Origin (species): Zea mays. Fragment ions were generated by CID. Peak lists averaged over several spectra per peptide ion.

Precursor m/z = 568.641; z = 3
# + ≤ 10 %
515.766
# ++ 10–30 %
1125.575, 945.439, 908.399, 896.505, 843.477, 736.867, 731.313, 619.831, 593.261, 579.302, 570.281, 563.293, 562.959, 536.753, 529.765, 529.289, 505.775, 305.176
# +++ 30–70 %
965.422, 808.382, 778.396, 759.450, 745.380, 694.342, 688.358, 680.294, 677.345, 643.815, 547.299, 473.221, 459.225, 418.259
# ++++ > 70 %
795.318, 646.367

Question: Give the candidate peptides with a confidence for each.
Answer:
1. TINHLDNHLVEIGTK 99%

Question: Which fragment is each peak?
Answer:
m/z 305.176: y3
m/z 418.259: y4
m/z 547.299: y5
m/z 646.367: y6
m/z 759.450: y7
m/z 896.505: y8
m/z 505.775: y9++
m/z 1125.575: y10
m/z 563.293: y10++
m/z 619.831: y11++
m/z 688.358: y12++
m/z 745.380: y13++
m/z 694.342: b6
m/z 808.382: b7
m/z 945.439: b8
m/z 473.221: b8++
m/z 529.765: b9++
m/z 643.815: b11++
m/z 529.289: y5-H2O
m/z 736.867: y13-NH3++
m/z 562.959: precursor-NH3+++

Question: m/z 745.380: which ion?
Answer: The peak at m/z 745.380 is assigned to y13++, which represents the last 13 residues (NHLDNHLVEIGTK), charge 2+.